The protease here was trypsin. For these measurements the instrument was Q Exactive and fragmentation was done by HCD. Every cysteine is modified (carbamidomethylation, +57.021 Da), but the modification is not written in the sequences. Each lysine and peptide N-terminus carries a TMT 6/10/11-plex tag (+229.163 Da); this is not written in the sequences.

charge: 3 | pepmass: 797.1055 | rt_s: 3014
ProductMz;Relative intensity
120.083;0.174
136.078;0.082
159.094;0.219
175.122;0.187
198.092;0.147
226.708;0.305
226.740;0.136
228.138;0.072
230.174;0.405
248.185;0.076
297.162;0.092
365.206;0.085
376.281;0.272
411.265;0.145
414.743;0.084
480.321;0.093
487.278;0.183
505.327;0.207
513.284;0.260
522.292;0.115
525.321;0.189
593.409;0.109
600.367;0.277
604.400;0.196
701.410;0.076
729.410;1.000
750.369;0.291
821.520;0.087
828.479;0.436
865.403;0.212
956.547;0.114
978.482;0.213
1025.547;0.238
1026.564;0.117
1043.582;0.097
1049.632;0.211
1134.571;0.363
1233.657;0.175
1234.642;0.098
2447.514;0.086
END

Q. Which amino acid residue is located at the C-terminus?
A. R = arginine.

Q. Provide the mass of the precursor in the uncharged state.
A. 2388.295 Da, found by subtracting 1.00728 from the m/z and multiplying the difference by 3.

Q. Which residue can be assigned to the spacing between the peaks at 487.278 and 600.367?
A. The spacing of 113.089 matches leucine or isoleucine (L/I), whose residue mass is 113.084.

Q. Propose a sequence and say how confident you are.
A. DAALEVQSLVGVLDSCAGTVR [99%]

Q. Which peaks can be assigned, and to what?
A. 175.122 y1, 228.138 internal VQ, 230.174 cleaved tag, 487.278 b3, 600.367 b4, 701.410 a5, 729.410 b5, 750.369 y7, 828.479 b6, 865.403 y8, 956.547 b7, 978.482 y9, 1025.547 b8-H2O, 1026.564 b8-NH3, 1043.582 b8, 1134.571 y11, 1233.657 y12, 1234.642 y12 M+1

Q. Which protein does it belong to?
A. Vacuolar fusion protein CCZ1 homolog B (CCZ1B, C0Z274), residues 184 to 204 (not unique: other genes encoding it, 2).

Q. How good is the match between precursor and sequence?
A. theoretical_mz=797.0913; error=+17.8 ppm.